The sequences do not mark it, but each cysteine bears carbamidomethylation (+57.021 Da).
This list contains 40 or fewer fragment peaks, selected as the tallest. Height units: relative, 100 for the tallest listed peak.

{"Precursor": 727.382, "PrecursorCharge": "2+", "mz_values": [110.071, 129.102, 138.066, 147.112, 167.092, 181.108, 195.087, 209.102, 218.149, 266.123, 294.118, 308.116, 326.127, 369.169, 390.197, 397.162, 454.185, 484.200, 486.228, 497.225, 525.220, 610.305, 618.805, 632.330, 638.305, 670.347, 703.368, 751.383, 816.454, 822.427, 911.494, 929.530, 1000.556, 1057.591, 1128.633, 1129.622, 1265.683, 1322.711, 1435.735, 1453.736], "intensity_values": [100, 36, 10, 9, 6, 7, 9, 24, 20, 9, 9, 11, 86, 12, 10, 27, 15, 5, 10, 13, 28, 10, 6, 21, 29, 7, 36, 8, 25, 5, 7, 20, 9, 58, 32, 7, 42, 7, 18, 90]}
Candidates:
#1 MGHAGAIIAGGKGDAK (99%)
Theoretical neutral mass: 1452.7507 Da; Share of listed intensity explained: 82%; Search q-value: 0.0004; Protein: Succinate--CoA ligase [ADP-forming] subunit alpha, mitochondrial (DASC09_052170, A0AAV5QTI8); Order not shown by the fragments: G10-K12, G13-D14
Identified fragments: 147.112 = y1; 218.149 = y2; 390.197 = y4; 632.330 = y7; 703.368 = y8; 816.454 = y9; 929.530 = y10; 1000.556 = y11; 1057.591 = y12; 1128.633 = y13; 1265.683 = y14; 1322.711 = y15; 326.127 = b3; 397.162 = b4; 454.185 = b5; 525.220 = b6; 638.305 = b7; 751.383 = b8; 822.427 = b9; 618.805 = b14(2+); 129.102 = y1-H2O; 308.116 = b3-H2O; 369.169 = a4; 497.225 = a6; 610.305 = a7; 167.092 = int GH-CO; 181.108 = int HA-CO; 195.087 = int GH; 209.102 = int HA; 266.123 = int GHA; 110.071 = Imm-H

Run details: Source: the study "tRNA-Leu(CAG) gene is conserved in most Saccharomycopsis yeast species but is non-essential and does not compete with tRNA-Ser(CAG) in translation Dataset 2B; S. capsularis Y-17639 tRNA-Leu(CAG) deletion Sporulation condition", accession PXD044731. The sample derives from Saccharomycopsis capsularis. Conditions of this sample: strain: NRRL Y-17639; genotype: tRNA-Leu(CAG) deletion; material: cells; treatment: sporulation condition; medium: YM agar; time: 24 days at 25 °C. The peptides come from proteins digested with trypsin. Data were collected on Q Exactive. Fragment peaks have been charge-reduced to 1+ wherever their charge could be determined.